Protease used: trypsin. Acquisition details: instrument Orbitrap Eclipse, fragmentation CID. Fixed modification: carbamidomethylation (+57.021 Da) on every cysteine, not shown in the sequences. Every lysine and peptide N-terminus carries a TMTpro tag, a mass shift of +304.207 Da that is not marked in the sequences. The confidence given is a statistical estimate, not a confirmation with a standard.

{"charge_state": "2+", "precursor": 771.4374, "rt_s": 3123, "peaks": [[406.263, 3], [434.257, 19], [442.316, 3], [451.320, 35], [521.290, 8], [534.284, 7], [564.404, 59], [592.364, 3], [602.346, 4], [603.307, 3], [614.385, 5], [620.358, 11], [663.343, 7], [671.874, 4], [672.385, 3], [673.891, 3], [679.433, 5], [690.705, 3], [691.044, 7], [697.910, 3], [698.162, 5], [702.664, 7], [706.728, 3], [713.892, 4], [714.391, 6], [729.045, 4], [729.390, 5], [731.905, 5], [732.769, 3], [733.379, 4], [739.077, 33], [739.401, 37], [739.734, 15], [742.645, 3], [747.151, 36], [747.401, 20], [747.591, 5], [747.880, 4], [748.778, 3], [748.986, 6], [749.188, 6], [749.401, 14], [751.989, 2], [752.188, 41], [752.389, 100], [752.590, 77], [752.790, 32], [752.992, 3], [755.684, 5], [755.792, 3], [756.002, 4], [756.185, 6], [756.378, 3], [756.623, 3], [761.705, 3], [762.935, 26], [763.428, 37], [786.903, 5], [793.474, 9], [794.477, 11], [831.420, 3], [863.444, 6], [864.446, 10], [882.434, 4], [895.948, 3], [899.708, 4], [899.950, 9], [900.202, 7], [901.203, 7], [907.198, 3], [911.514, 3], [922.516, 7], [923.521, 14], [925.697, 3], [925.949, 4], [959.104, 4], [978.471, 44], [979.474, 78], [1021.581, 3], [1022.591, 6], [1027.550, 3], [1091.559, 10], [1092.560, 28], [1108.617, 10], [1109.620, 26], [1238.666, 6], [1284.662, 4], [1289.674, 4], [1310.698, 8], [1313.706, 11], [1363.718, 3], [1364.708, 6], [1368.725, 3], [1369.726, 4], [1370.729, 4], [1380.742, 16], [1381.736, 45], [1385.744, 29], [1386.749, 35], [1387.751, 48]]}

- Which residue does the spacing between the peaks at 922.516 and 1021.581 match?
  The residue matching the gap of 99.065 is valine (V), residue mass 99.068.

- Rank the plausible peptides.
  ESVENDIK
Conf.: 0.99
Other candidates: none in contention

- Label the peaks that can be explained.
  406.26 = a1, 434.26 = b1, 451.32 = y1, 521.29 = b2, 564.40 = y2, 592.36 = a3, 602.35 = b3-H2O, 620.36 = b3, 679.43 = y3, 749.40 = b4, 793.47 = y4, 863.44 = b5, 922.52 = y5, 978.47 = b6, 1021.58 = y6, 1091.56 = b7, 1108.62 = y7

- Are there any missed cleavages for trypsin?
  No.